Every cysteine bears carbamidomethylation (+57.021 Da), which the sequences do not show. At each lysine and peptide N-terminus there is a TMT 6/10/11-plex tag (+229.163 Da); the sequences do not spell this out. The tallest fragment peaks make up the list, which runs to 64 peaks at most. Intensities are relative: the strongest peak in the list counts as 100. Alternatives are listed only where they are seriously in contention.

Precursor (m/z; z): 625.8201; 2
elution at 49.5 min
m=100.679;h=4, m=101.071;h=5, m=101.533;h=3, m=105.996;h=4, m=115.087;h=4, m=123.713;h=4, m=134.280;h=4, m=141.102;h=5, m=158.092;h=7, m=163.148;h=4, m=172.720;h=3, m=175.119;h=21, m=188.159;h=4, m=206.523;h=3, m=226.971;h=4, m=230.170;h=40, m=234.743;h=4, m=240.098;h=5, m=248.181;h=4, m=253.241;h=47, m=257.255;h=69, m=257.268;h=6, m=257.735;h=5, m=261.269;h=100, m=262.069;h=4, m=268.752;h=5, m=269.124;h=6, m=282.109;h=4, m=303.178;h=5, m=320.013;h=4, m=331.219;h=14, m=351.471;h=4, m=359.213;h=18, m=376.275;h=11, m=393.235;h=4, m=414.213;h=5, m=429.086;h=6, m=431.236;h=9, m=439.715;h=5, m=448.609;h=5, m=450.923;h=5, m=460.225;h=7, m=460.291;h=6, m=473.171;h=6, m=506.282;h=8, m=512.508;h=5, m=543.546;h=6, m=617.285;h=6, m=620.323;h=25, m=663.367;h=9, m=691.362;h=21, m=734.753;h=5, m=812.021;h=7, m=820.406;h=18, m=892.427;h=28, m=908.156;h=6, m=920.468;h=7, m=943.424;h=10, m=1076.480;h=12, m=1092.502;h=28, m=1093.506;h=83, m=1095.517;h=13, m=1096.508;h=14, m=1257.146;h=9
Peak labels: 175.119 is y1 +R, 303.178 is y2 +Q, 431.236 is y3 +Q, 892.427 is y7, 359.213 is b1 +E, 506.282 is b2 +F, 620.323 is b3 +N, 691.362 is b4 +A, 820.406 is b5 +E, 158.092 is y1-NH3, 414.213 is y3-NH3, 331.219 is a1, 663.367 is a4, 101.071 is Imm-Q, 230.170 is cleaved tag
Top candidate: EFNAEQQR
Match confidence: very strong, 99%
Modifications: only the fixed ones
Elemental formula: C50[13C]4H84N15[15N]O18
Theoretical neutral mass: 1249.6254 Da
Intensity explained: 29%
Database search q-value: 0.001
Protein match: VWFA domain-containing protein (MGAL_10B006511, A0A8B6CSF4)
Position in protein: 319-326
Organism: Mytilus galloprovincialis
Order not fixed by the main ion series: none

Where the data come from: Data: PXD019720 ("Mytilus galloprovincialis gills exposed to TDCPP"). The sample derives from Mytilus galloprovincialis. The sample: run type: fraction series; material: gills; mixed conditions: control, solvent control (acetone) and TDCPP 10 µg/L at 7 and 28 days; extract: high pH reversed-phase peptide fraction; fraction: fraction 1. The peptides result from digestion with trypsin. The instrument in this experiment was LTQ Orbitrap Elite.